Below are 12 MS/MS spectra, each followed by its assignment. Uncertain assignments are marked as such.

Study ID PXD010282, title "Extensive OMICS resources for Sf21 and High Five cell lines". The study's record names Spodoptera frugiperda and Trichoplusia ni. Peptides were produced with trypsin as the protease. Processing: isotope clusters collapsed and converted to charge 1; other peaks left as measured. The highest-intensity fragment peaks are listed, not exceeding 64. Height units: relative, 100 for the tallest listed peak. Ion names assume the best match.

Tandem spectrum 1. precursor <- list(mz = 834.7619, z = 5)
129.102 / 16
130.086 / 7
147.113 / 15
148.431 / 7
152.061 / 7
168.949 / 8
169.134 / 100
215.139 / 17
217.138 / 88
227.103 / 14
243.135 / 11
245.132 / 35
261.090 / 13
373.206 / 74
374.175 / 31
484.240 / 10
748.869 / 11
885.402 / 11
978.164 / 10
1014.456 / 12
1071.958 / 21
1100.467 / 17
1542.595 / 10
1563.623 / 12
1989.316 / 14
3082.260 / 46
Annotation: 147.113 y1+ +K, 373.206 y3+ +PE, 748.869 y12++, 245.132 b2+ +LM, 374.175 b3+ +E, 1014.456 b18++, 1071.958 b19++ +D, 129.102 y1-H2O+, 130.086 y1-NH3+, 484.240 y4-H2O+, 217.138 a2+, 215.139 internal EL-CO, 227.103 internal EP, 243.135 internal EL, 261.090 internal ME
Top candidate: LMELANAESQHADMDQDKDDDDADYYRQEVGVEPEK
Conf.: 60%

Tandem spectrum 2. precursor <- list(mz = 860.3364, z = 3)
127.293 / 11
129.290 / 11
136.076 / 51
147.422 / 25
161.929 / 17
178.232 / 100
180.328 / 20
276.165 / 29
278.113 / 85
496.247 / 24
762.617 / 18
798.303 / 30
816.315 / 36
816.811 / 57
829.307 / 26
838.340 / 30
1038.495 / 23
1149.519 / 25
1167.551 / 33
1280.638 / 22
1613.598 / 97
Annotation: nothing assigned
Top candidate: unknown

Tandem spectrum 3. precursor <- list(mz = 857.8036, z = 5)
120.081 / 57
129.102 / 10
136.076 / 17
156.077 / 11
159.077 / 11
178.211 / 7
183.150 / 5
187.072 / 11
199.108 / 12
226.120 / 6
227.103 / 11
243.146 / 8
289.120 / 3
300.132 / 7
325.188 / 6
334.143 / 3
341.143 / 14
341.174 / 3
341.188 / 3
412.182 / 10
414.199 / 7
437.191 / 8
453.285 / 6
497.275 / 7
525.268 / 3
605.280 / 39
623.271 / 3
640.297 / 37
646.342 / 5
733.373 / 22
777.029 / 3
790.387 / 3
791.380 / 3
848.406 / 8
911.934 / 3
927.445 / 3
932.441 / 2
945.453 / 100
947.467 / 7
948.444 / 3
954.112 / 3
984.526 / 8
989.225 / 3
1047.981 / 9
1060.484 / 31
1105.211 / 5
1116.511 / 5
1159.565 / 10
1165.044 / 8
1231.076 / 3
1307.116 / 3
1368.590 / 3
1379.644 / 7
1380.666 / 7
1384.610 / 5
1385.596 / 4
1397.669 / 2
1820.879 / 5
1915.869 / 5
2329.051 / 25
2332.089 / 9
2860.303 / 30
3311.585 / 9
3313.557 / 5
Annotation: 156.077 y1+ +H, 300.132 y3+ +SG, 437.191 y4+ +H, 605.280 y6+ +PA, 733.373 y7+ +K, 848.406 y8+ +D, 945.453 y9+ +P, 1060.484 y10+ +D, 1159.565 y11+ +V, 1379.644 y13+ +GY, 1047.981 y19++, 1116.511 y20++ +H, 2329.051 y21+ +P, 1165.044 y21++, 777.029 y21+++, 2860.303 y25+, 954.112 y25+++, 187.072 b2+ +DA, 334.143 b3+ +F, 927.445 y9-H2O+, 1915.869 b34-H2O++, 159.077 a2+, 199.108 internal PT, 227.103 internal PE, 243.146 internal NK, 325.188 internal PIN, 412.182 internal PENA, 414.199 internal NALD, 453.285 internal PINK, 525.268 internal PENAL, 640.297 internal PENALD, 120.081 F immonium, 136.076 Y immonium
Top candidate: DAFPENALDPINKPTFWPHTEDEQLGYVDPDKPAHSGH
Conf.: 90%
Matched intensity: 77%
From protein: ATP synthase subunit d, mitochondrial (LOC113498054, A0A7E5W0A6)
Position in protein: 137-174

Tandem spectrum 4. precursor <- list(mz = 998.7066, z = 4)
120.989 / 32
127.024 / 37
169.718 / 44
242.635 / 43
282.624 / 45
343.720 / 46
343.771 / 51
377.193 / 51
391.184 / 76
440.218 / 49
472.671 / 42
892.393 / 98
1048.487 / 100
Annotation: 391.184 y3+ +DEK, 892.393 y8+, 1048.487 y10+ +GV
Top candidate: FKAPESAAAGNDATAAGTTVAPIAEEEDEEGVDETGVDEK
Conf.: 60%

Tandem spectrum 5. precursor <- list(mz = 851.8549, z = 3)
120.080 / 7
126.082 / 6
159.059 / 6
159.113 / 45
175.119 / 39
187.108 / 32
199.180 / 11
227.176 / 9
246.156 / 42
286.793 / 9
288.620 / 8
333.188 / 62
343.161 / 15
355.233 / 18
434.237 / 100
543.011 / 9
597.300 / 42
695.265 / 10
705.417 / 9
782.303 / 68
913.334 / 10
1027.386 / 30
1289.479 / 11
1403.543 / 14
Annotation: nothing assigned
Top candidate: unassigned

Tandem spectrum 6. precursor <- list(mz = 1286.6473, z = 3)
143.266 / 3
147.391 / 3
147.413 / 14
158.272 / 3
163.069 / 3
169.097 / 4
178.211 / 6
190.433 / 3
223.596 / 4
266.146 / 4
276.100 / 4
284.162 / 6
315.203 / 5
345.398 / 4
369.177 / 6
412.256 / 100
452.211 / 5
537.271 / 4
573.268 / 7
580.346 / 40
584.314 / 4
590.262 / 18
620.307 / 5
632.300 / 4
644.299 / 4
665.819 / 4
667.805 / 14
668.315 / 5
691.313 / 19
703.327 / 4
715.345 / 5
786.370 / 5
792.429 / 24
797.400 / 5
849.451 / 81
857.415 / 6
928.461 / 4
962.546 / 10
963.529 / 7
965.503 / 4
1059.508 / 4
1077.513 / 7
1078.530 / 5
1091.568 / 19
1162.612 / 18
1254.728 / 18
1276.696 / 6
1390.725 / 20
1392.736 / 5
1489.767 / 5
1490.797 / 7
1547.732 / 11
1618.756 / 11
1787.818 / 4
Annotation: 315.203 y3+ +PAK, 412.256 y4+ +P, 580.346 y6+ +PA, 792.429 y8+ +PD, 849.451 y9+ +G, 962.546 y10+ +L, 1091.568 y11+ +E, 1162.612 y12+ +A, 1390.725 y14+ +DL, 1489.767 y15+ +V, 276.100 b2+ +M(ox)Q, 590.262 b5+ +SQV, 691.313 b6+ +T, 1077.513 b10+, 1547.732 b16+, 1618.756 b17+ +A, 1059.508 b10-H2O+, 169.097 internal PA, 369.177 internal APAE, 537.271 internal PAPAEA, 573.268 internal PAFAGE
Top candidate: M(ox)QSQVTPAFAGEAAAAAPAPAEATLVDLAELGPDPAPPAK
Conf.: 90%
Matched intensity: 70%
From protein: Transmembrane protein 115 (LOC113495243, A0A7E5VMY7)
Position in protein: 330-369

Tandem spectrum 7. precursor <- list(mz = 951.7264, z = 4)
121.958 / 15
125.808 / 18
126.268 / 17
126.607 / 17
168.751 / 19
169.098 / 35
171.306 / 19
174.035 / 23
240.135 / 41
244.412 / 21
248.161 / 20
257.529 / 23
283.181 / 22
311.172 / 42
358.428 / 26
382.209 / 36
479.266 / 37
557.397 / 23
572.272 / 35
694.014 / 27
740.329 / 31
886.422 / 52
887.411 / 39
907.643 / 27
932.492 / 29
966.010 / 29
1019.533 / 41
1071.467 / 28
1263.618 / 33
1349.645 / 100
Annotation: nothing assigned
Top candidate: no confident match

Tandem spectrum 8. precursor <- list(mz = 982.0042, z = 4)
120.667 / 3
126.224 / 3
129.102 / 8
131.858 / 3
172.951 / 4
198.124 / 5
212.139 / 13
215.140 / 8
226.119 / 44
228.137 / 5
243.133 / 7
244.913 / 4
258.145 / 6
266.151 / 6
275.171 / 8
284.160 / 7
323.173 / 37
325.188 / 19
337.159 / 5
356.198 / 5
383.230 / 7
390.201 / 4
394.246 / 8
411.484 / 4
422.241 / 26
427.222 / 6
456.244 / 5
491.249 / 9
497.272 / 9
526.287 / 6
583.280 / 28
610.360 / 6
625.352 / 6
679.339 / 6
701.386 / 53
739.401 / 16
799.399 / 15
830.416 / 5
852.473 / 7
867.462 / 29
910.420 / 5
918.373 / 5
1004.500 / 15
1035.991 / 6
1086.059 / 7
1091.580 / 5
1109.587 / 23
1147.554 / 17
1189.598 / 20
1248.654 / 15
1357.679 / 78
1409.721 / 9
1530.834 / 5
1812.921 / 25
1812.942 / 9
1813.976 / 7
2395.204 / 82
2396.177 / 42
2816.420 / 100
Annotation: 275.171 y2+ +QK, 390.201 y3+ +D, 491.249 y4+ +T, 701.386 y6+ +PI, 830.416 y7+ +E, 1147.554 y10+ +SET, 1357.679 y12+ +PI, 679.339 y12++, 1812.921 y16+, 1035.991 y18++ +EE, 2395.204 y21+ +PQV, 2816.420 y25+, 243.133 b2+ +IE, 427.222 b4+ +PS, 526.287 b5+ +V, 625.352 b6+ +V, 739.401 b7+ +N, 852.473 b8+ +I, 1109.587 b10+ +QE, 1530.834 b14+, 129.102 y1-H2O+, 258.145 y2-NH3+, 799.399 y14-NH3++, 1091.580 b10-H2O+, 1189.598 b11-NH3+, 215.140 a2+, 198.124 internal PQ-CO, 226.119 internal PQ, 266.151 internal PSV-H2O, 284.160 internal PSV, 323.173 internal PPQ, 325.188 internal PQV, 383.230 internal PSVV, 422.241 internal PPQV, 456.244 internal PTEK, 497.272 internal PSVVN, 610.360 internal PSVVNI
Top candidate: IEPSVVNIQEPPQVPQVEEPTEKPISETEPITDQK
Conf.: 99%
Matched intensity: 76%
From protein: Nesprin-1-like isoform X1 (LOC113497210, A0A7E5VVT2)
Position in protein: 10802-10836

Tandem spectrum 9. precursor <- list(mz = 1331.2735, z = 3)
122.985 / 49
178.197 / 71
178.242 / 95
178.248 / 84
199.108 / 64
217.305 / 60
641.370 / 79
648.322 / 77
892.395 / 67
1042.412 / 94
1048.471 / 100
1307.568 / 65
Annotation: 648.322 y6+, 892.395 y8+ +DE, 1048.471 y10+ +GV
Top candidate: FKAPESAAAGNDATAAGTTVAPIAEEEDEEGVDETGVDEK
Conf.: 60%

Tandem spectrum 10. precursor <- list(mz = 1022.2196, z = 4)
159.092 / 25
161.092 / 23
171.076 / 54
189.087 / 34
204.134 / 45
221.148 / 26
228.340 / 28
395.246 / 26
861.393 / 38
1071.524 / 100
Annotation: 204.134 y2+ +GK, 861.393 y8+, 1071.524 y10+ +PL, 189.087 b2+ +ST, 171.076 b2-H2O+, 161.092 a2+, 159.092 W immonium
Top candidate: STTSSTTSSQHSDSRQLAEPSHWDSLNSPLIQDEGDGK
Conf.: 60%

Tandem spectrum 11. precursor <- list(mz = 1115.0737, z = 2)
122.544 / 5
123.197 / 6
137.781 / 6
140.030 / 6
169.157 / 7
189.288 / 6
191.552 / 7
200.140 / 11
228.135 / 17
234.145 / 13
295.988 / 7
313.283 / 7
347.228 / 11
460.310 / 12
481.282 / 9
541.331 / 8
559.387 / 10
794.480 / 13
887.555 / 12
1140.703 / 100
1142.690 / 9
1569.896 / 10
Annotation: nothing assigned
Top candidate: not identified

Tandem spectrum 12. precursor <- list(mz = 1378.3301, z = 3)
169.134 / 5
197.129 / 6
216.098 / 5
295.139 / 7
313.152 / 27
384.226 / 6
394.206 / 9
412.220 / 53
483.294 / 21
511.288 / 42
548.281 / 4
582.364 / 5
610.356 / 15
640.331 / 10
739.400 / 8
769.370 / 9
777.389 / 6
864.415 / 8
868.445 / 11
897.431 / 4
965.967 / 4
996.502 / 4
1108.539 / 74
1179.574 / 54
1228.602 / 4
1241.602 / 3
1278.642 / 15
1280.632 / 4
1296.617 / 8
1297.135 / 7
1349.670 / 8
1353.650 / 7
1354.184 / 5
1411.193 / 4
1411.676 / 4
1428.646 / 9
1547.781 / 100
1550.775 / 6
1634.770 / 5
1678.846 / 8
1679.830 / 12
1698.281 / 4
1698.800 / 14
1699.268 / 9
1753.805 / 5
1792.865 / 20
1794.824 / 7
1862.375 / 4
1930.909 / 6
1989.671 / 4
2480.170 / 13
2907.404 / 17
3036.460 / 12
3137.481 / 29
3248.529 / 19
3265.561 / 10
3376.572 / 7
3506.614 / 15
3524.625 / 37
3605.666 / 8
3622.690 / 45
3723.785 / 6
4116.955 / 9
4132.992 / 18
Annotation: 548.281 y6+, 777.389 y9+ +GAT, 864.415 y10+ +S, 1108.539 y12+ +PF, 1179.574 y13+ +A, 1278.642 y14+ +V, 1349.670 y15+ +A, 1547.781 y17+ +PT, 1678.846 y18+ +M, 1792.865 y19+ +N, 1296.617 y26++, 2907.404 y29+ +SDI, 3036.460 y30+ +E, 3137.481 y31+ +T, 3265.561 y32+ +Q, 3622.690 y35+ +VEE, 197.129 b2+ +VP, 412.220 b4+ +SQ, 511.288 b5+ +V, 610.356 b6+ +V, 739.400 b7+ +E, 868.445 b8+ +E, 996.502 b9+ +Q, 1428.646 b13+, 3248.529 y32-NH3+, 3376.572 y33-H2O+, 3506.614 y34-NH3+, 1753.805 y34-NH3++, 3605.666 y35-NH3+, 394.206 b4-H2O+, 1698.800 b32-NH3++, 169.134 a2+, 384.226 a4+, 483.294 a5+, 582.364 a6+, 4132.992 prec+, 216.098 internal SQ, 295.139 internal PSQ-H2O, 313.152 internal PSQ, 640.331 internal PSQVVE
Top candidate: VPSQVVEEQTESDIIFTAETHNMPTAVAPFSGATTGTGGR
Conf.: 99%
Matched intensity: 81%